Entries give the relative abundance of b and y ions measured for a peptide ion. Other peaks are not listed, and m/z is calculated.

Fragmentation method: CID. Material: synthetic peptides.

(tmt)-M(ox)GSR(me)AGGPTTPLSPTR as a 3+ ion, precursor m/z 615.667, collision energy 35
175.119 | 40 = y1
230.629 | 110 = y4^2
276.167 | 20 = y2
287.171 | 60 = y5^2
335.698 | 120 = y6^2
346.192 | 50 = b4^2
373.219 | 130 = y3
377.206 | 90 = b1
381.710 | 20 = b5^2
386.222 | 50 = y7^2
410.221 | 30 = b6^2
434.227 | 30 = b2
436.745 | 30 = y8^2
438.732 | 50 = b7^2
460.251 | 180 = y4
485.272 | 120 = y9^2
487.258 | 50 = b8^2
513.783 | 50 = y10^2
521.259 | 60 = b3
537.782 | 70 = b9^2
542.293 | 100 = y11^2
577.812 | 140 = y12^2
636.832 | 40 = b11^2
662.870 | 110 = y13^2
670.388 | 999 = y6
691.376 | 70 = b4
693.374 | 330 = b12^2
706.386 | 100 = y14^2
734.897 | 350 = y15^2
736.890 | 440 = b13^2
762.413 | 120 = b5
771.436 | 250 = y7
785.416 | 70 = b14^2
819.434 | 30 = b6
835.940 | 330 = b15^2
872.484 | 90 = y8
876.456 | 20 = b7
969.536 | 130 = y9
1026.558 | 40 = y10
1074.556 | 20 = b9
1083.579 | 110 = y11
1154.616 | 80 = y12
1175.604 | 30 = b10

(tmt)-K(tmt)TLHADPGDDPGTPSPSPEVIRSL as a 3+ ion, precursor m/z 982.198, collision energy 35
344.742 | 20 = b2^2
401.284 | 20 = b3^2
469.813 | 100 = b4^2
488.319 | 10 = y4
505.332 | 80 = b5^2
562.845 | 999 = b6^2
587.388 | 70 = y5
591.330 | 10 = y11^2
611.371 | 10 = b7^2
639.882 | 30 = b8^2
670.364 | 20 = y13^2
688.476 | 30 = b2
697.396 | 170 = b9^2
716.430 | 10 = y6
718.891 | 80 = y14^2
754.909 | 909 = b10^2
776.404 | 20 = y15^2
801.560 | 60 = b3
803.435 | 40 = b11^2
813.483 | 60 = y7
831.946 | 20 = b12^2
833.918 | 10 = y16^2
882.470 | 80 = b13^2
900.515 | 30 = y8
910.955 | 100 = y18^2
930.996 | 20 = b14^2
938.619 | 100 = b4
968.468 | 20 = y19^2
997.568 | 90 = y9
1009.656 | 30 = b5
1066.555 | 10 = b17^2
1084.600 | 20 = y10
1124.683 | 310 = b6
1179.582 | 20 = y23^2
1181.652 | 290 = y11
1229.137 | 10 = b20^2
1282.700 | 20 = y12
1285.679 | 10 = b21^2
1339.722 | 20 = y13
1393.784 | 40 = b9
1436.774 | 450 = y14
1508.811 | 40 = b10
1551.801 | 70 = y15
1820.902 | 130 = y18

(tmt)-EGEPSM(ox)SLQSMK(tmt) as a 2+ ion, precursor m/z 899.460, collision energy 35
359.213 | 143 = b1
376.276 | 143 = y1
545.277 | 999 = b3
594.348 | 285 = y3
1253.643 | 285 = y9

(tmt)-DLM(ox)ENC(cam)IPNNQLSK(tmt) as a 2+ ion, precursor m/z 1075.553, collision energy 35
345.197 | 36 = b1
376.276 | 36 = y1
458.281 | 36 = b2
463.308 | 71 = y2
576.392 | 36 = y3
734.359 | 36 = b4
818.493 | 36 = y5
1008.433 | 143 = b6
1029.589 | 999 = y7
1121.517 | 321 = b7
1142.673 | 71 = y8
1302.704 | 36 = y9
1416.747 | 107 = y10

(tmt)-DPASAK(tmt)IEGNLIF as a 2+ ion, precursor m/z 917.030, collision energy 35
345.197 | 300 = b1
442.250 | 10 = b2
513.287 | 30 = b3
514.811 | 60 = b6^2
571.353 | 90 = b7^2
600.319 | 30 = b4
635.874 | 270 = b8^2
664.385 | 50 = b9^2
671.356 | 30 = b5
721.406 | 559 = b10^2
744.935 | 20 = y12^2
777.948 | 999 = b11^2
805.445 | 20 = y7
834.490 | 919 = b12^2
1028.614 | 50 = b6
1141.698 | 30 = b7
1162.703 | 40 = y8
1233.740 | 20 = y9
1270.741 | 30 = b8
1320.772 | 40 = y10
1488.862 | 330 = y12

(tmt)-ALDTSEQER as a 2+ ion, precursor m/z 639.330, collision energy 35
301.207 | 160 = b1
304.162 | 30 = y2
414.291 | 130 = b2
432.220 | 220 = y3
432.688 | 80 = y7^2
489.230 | 20 = y8^2
529.318 | 999 = b3
561.263 | 100 = y4
648.295 | 30 = y5
717.398 | 110 = b5
749.342 | 919 = y6
846.441 | 390 = b6
864.369 | 130 = y7
974.499 | 170 = b7
977.453 | 120 = y8
1103.542 | 290 = b8

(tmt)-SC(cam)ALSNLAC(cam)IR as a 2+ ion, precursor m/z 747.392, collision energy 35
288.203 | 70 = y2
317.202 | 290 = b1
373.703 | 20 = y6^2
448.234 | 170 = y3
473.761 | 20 = y8^2
477.233 | 589 = b2
509.279 | 120 = y9^2
519.271 | 250 = y4
548.270 | 629 = b3
589.294 | 50 = y10^2
632.355 | 280 = y5
661.354 | 989 = b4
833.430 | 859 = y7
862.429 | 709 = b6
946.514 | 549 = y8
975.513 | 649 = b7
1017.551 | 669 = y9
1046.550 | 999 = b8
1177.582 | 539 = y10
1206.581 | 410 = b9
1319.665 | 280 = b10

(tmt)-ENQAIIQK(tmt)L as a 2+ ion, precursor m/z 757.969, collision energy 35
359.213 | 130 = b1
473.256 | 80 = b2
489.360 | 220 = y2
601.314 | 270 = b3
617.418 | 270 = y3
672.351 | 350 = b4
692.422 | 999 = b8^2
730.502 | 450 = y4
785.435 | 390 = b5
843.586 | 230 = y5
898.520 | 270 = b6
914.624 | 250 = y6
1026.578 | 180 = b7
1042.682 | 90 = y7
1156.725 | 190 = y8

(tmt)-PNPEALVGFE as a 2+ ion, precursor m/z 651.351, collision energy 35
295.129 | 94 = y2
352.150 | 406 = y3
441.266 | 78 = b2
451.219 | 296 = y4
538.319 | 47 = b3
564.303 | 219 = y5
635.340 | 187 = y6
667.361 | 31 = b4
738.398 | 109 = b5
851.482 | 437 = b6
861.435 | 47 = y8
950.551 | 999 = b7
1007.572 | 437 = b8

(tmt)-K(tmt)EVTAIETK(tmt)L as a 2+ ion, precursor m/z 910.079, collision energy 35
489.360 | 111 = y2
502.813 | 19 = y7^2
550.858 | 19 = b6^2
552.347 | 130 = y8^2
587.428 | 240 = b1
590.407 | 389 = y3
615.379 | 92 = b7^2
665.903 | 55 = b8^2
716.471 | 351 = b2
719.450 | 240 = y4
815.539 | 185 = b3
832.534 | 462 = y5
844.532 | 999 = b9^2
903.571 | 92 = y6
916.587 | 55 = b4
987.624 | 185 = b5
1004.619 | 259 = y7
1100.708 | 240 = b6
1103.687 | 240 = y8
1229.751 | 370 = b7
1232.730 | 278 = y9
1330.798 | 74 = b8

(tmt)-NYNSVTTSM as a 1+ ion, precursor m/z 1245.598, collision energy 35
507.276 | 160 = b2
621.319 | 330 = b3
708.351 | 599 = b4
807.420 | 999 = b5
908.468 | 699 = b6
1009.515 | 559 = b7
1096.547 | 490 = b8